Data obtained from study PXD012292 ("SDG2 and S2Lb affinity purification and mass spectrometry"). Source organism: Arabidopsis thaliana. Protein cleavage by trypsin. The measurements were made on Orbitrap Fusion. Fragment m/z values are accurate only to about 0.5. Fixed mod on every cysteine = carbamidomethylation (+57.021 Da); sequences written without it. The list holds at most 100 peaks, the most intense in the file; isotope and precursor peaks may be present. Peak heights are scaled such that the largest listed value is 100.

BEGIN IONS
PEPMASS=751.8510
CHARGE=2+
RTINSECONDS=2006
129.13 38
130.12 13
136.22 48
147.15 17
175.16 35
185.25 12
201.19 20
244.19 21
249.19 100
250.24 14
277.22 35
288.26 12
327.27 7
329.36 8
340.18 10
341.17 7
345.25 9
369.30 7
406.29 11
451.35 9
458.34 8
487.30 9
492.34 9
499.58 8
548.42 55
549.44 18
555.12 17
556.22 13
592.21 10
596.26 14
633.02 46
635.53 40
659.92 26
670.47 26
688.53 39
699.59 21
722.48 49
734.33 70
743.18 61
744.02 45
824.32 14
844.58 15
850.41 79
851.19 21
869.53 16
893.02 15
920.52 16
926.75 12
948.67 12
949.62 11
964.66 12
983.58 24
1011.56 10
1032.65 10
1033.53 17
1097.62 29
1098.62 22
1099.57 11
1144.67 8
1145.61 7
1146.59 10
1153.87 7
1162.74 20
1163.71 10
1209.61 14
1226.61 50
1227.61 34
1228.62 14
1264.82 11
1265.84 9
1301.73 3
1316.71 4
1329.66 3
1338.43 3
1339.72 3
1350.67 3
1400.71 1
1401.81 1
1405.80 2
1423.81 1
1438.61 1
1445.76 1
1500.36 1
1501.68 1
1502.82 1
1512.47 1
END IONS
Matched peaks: 175.16 (y1) | 249.19 (a2) | 277.22 (b2) | 288.26 (y2) | 406.29 (b3) | 451.35 (y3) | 492.34 (a4 or y8++) | 548.42 (y4) | 549.44 (y4 isotope) | 635.53 (y5) | 670.47 (y11++) | 722.48 (y6) | 743.18 (p-H2O++) | 850.41 (b7-H2O) | 869.53 (y7) | 983.58 (y8) | 1097.62 (y9) | 1098.62 (y9 isotope) | 1209.61 (y10-NH3) | 1226.61 (y10) | 1227.61 (y10 isotope) | 1339.72 (y11)
First choice: YIENNM(ox)SSPYLR
Conf.: 99%
Theoretical neutral mass: 1501.6871 Da; Cleavages seen: 11 of 11; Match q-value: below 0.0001; Neutral mass: 1501.687 Da